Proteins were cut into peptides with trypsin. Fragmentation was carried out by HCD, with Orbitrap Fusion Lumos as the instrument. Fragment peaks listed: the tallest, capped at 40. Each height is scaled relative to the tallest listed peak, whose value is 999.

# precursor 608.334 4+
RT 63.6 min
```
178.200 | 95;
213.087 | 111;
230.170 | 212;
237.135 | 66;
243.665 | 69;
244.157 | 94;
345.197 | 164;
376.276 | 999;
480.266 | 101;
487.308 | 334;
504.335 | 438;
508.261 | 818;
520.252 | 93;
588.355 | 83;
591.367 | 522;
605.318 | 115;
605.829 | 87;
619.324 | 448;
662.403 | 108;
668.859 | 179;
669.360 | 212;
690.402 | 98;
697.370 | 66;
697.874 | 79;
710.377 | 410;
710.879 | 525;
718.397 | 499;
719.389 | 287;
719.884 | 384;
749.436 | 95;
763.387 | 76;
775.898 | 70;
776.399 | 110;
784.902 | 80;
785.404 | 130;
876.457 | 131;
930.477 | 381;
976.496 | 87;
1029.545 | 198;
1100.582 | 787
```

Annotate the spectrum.
376.276 [y1], 504.335 [y2], 591.367 [y3], 662.403 [y4], 749.436 [y5], 345.197 [b1], 508.261 [b2], 605.318 [b3], 718.397 [b4], 930.477 [b6], 1029.545 [b7], 1100.582 [b8], 619.324 [b9^2+], 668.859 [b10^2+], 719.389 [b11^2+], 784.902 [b12^2+], 487.308 [y2-17], 244.157 [y2-17^2+], 710.377 [b11-18^2+], 775.898 [b12-18^2+], 480.266 [a2], 690.402 [a4], 213.087 [internal PD], 237.135 [internal HV], 520.252 [internal PDVAH], 230.170 [cleaved tag], 669.360 [b10^2+ isotope], 710.879 [b11-18^2+ isotope], 776.399 [b12-18^2+ isotope], 785.404 [b12^2+ isotope]

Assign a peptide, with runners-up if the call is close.
[+229.1629]-DYPLPDVAHVTMLSASQK[+229.1629]
Chance of being right: 99%